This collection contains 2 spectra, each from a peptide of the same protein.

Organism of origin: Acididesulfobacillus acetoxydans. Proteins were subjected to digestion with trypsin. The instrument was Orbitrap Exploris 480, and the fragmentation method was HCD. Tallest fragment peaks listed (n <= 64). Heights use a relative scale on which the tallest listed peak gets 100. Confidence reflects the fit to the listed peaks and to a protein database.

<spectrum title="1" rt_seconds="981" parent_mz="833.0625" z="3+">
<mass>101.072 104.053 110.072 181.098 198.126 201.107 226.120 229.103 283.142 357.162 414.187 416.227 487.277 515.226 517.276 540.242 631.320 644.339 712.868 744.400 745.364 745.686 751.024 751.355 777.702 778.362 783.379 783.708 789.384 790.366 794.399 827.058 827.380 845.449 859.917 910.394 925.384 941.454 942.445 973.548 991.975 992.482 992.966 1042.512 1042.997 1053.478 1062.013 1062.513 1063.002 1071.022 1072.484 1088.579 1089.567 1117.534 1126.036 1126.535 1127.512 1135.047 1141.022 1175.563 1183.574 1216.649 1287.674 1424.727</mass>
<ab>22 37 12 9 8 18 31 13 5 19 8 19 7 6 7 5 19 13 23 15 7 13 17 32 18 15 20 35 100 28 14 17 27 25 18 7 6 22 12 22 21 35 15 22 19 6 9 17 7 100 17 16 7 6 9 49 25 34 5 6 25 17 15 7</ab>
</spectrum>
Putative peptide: MPQGTTYMYHAQDKTLNTPGSR
ID confidence: 99%
Peak assignments: y4 = 416.23, y5 +T = 517.28, y6 +N = 631.32, y7 +L = 744.40, y8 +T = 845.45, y9 +K = 973.55, y9^2 = 487.28, y10 +D = 1088.58, y11 +Q = 1216.65, y12 +A = 1287.67, y12^2 = 644.34, y13 +H = 1424.73, y13^2 = 712.87, y14^2 +Y = 794.40, y15^2 +M = 859.92, y16^2 +Y = 941.45, y17^2 +T = 991.98, y18^2 +T = 1042.51, y19^2 +G = 1071.02, y20^2 +Q = 1135.05, y21^2 +P = 1183.57, y21^3 = 789.38, b2 +MP = 229.10, b3 +Q = 357.16, b4 +G = 414.19, b5 +T = 515.23, b8 +TYM = 910.39, y19-H2O^2 = 1062.01, y19-NH3^2 = 1062.51, y20-H2O^2 = 1126.04, y20-NH3^2 = 1126.54, a2 = 201.11, precursor-H2O^3 = 827.06, precursor-NH3^3 = 827.38, internal PQ-CO = 198.13, internal PQ = 226.12, internal PQG = 283.14, immonium Q = 101.07, immonium M = 104.05, immonium H = 110.07, y17^2 iso1 = 992.48

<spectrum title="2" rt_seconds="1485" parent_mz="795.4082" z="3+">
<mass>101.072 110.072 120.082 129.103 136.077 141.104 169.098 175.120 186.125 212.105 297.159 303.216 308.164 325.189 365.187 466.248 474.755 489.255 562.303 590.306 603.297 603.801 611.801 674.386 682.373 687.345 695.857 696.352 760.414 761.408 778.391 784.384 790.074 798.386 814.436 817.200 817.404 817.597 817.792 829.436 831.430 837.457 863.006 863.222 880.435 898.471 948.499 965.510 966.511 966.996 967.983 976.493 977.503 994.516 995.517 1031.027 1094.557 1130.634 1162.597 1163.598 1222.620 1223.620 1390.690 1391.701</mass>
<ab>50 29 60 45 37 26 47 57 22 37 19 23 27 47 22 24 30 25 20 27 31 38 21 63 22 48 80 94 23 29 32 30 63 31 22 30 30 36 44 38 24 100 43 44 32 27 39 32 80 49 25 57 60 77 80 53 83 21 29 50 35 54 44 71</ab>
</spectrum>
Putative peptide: NPLGAHGISFPAQEQYEELKR
ID confidence: 99%
Peak assignments: y1 +R = 175.12, y2 +K = 303.22, y5 +EEL = 674.39, y6 +Y = 837.46, y7 +Q = 965.51, y8 +E = 1094.56, y9 +Q = 1222.62, y9^2 = 611.80, y11 +PA = 1390.69, y11^2 = 695.86, b2 +NP = 212.11, b3 +L = 325.19, b6 +GAH = 590.31, b8 +GI = 760.41, b10 +SF = 994.52, b12 +PA = 1162.60, y7-NH3 = 948.50, y9-NH3^2 = 603.30, y11-NH3^2 = 687.35, b3-NH3 = 308.16, b4-NH3 = 365.19, b9-H2O = 829.44, b10-H2O = 976.49, b10-NH3 = 977.50, b10-NH3^2 = 489.26, internal PA-CO = 141.10, internal PA = 169.10, internal PAQ = 297.16, immonium Q = 101.07, immonium H = 110.07, immonium F = 120.08, immonium Y = 136.08, y9-NH3^2 iso1 = 603.80, y11^2 iso1 = 696.35, b10 iso1 = 995.52, y11 iso1 = 1391.70

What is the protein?
nitrate reductase (quinone) (DEACI_1355, A0A8S0WF62).

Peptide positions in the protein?
NPLGAHGISFPAQEQYEELKR (901-921), MPQGTTYMYHAQDKTLNTPGSR (1147-1168).

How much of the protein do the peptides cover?
43 of 1228 residues (4%).